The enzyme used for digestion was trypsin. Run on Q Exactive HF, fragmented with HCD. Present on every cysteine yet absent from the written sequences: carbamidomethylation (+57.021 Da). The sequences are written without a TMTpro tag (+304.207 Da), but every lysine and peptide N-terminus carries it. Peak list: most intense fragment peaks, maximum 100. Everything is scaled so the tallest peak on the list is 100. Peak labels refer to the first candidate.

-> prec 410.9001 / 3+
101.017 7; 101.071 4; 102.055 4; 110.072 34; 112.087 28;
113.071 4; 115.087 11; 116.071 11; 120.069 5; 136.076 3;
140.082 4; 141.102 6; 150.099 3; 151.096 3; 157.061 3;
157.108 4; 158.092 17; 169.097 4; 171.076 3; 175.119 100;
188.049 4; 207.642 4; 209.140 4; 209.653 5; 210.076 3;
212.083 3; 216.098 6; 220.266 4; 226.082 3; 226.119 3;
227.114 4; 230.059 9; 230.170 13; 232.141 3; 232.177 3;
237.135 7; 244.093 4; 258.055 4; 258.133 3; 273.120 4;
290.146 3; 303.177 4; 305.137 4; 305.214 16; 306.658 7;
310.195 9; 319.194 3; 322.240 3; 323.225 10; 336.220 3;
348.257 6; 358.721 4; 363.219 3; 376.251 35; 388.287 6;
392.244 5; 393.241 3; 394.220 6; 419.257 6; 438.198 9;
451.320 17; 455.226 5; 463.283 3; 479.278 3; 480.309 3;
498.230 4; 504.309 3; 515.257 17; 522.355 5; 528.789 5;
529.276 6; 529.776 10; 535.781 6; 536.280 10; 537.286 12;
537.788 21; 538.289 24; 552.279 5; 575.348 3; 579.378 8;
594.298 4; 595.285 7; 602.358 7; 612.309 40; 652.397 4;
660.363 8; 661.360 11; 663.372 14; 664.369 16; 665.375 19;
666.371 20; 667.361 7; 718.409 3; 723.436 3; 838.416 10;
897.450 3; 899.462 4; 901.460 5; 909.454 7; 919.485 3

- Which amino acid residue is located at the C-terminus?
  Arginine (R)

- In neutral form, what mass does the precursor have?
  Take the m/z, subtract 1.00728, multiply what remains by 3, and you get 1229.678 Da.

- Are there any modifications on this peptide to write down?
  No.

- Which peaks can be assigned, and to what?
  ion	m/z
y1 +R	175.12
y2 +D	290.15
y4 +PQ	515.26
y4++	258.13
y5 +P	612.31
y5++	306.66
b1 +A	376.25
b2 +S	463.28
b3++ +R	310.20
b4++ +P	358.72
b7++ +PQD	528.79
y1-H2O	157.11
y1-NH3	158.09
y2-NH3	273.12
y4-NH3	498.23
y5-H2O	594.30
y5-NH3	595.29
y7-NH3	838.42
b3-NH3	602.36
a1	348.26
internal PPQD	438.20
Imm-Q	101.07
Imm-R-NH3	112.09
tag ion	305.21

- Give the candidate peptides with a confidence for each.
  {"ASRPPQDR": 0.99}

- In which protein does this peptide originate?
  ARM repeat superfamily protein (IMB4, Q8W498), residues 834 to 841 (not unique: other genes encoding it, 3).